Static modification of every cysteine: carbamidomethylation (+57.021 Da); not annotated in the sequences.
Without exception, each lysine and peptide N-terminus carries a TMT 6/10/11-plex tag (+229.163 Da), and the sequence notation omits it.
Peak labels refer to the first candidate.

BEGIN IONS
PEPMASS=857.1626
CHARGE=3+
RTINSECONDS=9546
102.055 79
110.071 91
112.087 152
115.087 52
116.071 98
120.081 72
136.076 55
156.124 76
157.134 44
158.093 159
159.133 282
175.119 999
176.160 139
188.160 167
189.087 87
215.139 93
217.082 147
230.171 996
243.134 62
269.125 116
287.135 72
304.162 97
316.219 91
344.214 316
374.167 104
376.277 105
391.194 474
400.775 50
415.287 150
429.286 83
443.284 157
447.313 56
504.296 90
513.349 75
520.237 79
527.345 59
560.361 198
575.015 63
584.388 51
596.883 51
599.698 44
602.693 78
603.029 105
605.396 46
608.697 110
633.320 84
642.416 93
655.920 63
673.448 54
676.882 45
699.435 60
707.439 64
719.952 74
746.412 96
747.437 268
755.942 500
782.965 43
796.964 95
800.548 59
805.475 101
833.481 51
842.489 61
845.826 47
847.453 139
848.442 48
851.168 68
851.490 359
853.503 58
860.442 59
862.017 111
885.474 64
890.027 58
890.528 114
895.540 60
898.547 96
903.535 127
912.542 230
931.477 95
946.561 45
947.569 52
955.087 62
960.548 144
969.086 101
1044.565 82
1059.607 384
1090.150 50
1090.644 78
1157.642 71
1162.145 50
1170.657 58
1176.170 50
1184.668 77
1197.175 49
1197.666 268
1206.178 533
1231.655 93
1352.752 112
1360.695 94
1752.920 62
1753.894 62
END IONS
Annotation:
175.119  y1
304.162  y2
391.194  y3
520.237  y4
633.320  y5
746.412  y6
847.453  y7
1059.607  y9
1231.655  y11
1360.695  y12
885.474  y16 2+
344.214  b1
443.284  b2
800.548  b3
400.775  b3 2+
429.286  b4 2+
527.345  b6 2+
605.396  b7 2+
755.942  b10 2+
805.475  b11 2+
862.017  b12 2+
912.542  b13 2+
969.086  b14 2+
1090.150  b16 2+
158.093  y1-NH3
287.135  y2-NH3
374.167  y3-NH3
848.442  y15-NH3 2+
1752.920  y16-NH3
596.883  b7-NH3 2+
796.964  b11-NH3 2+
853.503  b12-NH3 2+
903.535  b13-H2O 2+
316.219  a1
415.287  a2
851.168  p-H2O 3+
851.490  p-NH3 3+
189.087  ES-CO internal
215.139  LT internal
217.082  ES internal
243.134  LE internal
102.055  E immonium
112.087  R-NH3 immonium
230.171  cleaved tag
1090.644  b16 2+ iso1
Putative peptide: NVKGPVREGDVLTLLESER, 0.99
Chemical formula: C106[13C]8H195N29[15N]2O35
Monoisotopic mass: 2568.4641 Da
Error: +0.7 ppm
Bond coverage: 16 of 18
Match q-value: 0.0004
Organism: Mus musculus
Order not shown by the fragments: P5-V6, G9-D10

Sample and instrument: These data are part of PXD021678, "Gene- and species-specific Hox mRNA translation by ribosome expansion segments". Organism(s): Mus musculus. Conditions of this sample: strain: C3H/10T1/2; material: cell lysate; extract: 4xS1m aptamer RNA pulldown, RNase A eluate. Proteins were subjected to digestion with trypsin. Spectra were acquired by HCD fragmentation; the instrument was LTQ Orbitrap Elite.